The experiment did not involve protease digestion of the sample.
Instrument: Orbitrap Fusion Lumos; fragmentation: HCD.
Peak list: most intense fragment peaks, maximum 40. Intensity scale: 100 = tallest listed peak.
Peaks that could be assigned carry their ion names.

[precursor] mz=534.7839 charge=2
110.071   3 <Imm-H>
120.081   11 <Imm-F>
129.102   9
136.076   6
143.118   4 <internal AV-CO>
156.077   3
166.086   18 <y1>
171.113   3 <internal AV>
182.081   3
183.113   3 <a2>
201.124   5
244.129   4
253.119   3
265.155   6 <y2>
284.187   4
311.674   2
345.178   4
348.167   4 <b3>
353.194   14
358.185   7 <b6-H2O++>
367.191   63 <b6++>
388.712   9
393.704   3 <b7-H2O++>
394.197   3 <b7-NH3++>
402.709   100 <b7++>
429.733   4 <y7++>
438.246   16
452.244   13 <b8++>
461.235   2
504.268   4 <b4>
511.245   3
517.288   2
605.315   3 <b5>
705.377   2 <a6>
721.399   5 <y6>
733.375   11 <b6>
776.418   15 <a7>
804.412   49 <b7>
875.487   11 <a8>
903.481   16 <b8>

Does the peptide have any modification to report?
Yes, namely cyclisation to pyroglutamate on the N-terminus.

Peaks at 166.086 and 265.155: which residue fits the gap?
Peak-to-peak difference 99.069; matches valine (V), residue mass 99.068.

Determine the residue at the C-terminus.
F, phenylalanine.

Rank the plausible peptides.
  [Gln->pyro-Glu]-QVHRTQAVF	0.99

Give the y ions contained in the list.
y1, y2, y6 and y7.

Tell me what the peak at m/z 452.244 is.
The ion at m/z 452.244 is b8++, corresponding to the first 8 residues (QVHRTQAV), charge 2+.